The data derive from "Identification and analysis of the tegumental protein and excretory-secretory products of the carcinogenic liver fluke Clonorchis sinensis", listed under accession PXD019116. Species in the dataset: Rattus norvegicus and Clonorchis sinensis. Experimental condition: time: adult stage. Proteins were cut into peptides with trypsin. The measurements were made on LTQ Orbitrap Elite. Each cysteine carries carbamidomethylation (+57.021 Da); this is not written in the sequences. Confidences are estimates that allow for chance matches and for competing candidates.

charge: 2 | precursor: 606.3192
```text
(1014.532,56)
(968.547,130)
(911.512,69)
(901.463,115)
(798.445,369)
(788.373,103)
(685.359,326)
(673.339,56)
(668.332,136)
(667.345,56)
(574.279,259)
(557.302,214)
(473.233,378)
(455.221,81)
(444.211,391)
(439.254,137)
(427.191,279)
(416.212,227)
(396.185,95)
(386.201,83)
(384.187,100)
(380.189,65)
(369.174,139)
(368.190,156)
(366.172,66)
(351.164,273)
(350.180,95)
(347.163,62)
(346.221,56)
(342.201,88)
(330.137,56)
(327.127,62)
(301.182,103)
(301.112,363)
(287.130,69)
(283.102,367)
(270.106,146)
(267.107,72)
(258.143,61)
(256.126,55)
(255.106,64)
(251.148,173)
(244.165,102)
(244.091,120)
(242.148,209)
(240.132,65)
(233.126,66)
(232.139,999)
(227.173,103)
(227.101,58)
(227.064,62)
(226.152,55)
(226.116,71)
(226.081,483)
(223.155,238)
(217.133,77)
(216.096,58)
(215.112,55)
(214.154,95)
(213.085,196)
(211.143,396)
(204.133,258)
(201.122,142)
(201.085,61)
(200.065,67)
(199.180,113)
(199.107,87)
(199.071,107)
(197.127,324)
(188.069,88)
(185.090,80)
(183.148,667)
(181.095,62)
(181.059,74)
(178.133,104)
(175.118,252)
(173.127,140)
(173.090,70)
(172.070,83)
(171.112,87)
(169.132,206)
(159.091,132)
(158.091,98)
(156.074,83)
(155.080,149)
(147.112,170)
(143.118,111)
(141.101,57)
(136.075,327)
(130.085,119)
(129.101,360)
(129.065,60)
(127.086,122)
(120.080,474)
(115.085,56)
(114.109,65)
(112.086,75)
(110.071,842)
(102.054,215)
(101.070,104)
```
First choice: ENGLIQLPDGR, high, 99%
Mods: none
Chemical formula: C51H86N16O18
Theoretical neutral mass: 1210.6306 Da
Error: -5.6 ppm
Explained intensity: 31%
Backbone bonds with an ion: 8 of 10
Neutral mass: 1210.624 Da
Peptide ends: one end was not made by the enzyme
Order not fixed by the main ion series: E1-N2, L7-P8
Fragment matches:
immonium Q: 101.070
a1: 102.054
immonium R-17: 112.086
y1-17: 158.091
y1: 175.118
y2-17: 215.112
a2: 216.096
b2-18: 226.081
b2-17: 227.064
y2: 232.139
b2: 244.091
int(PDG): 270.106
b3-18: 283.102
b3: 301.112
y3-17: 330.137
y3: 347.163
b4-18: 396.185
y4-17: 427.191
y5: 557.302
y6-18: 667.345
y6-17: 668.332
y6: 685.359
y7: 798.445
y9: 968.547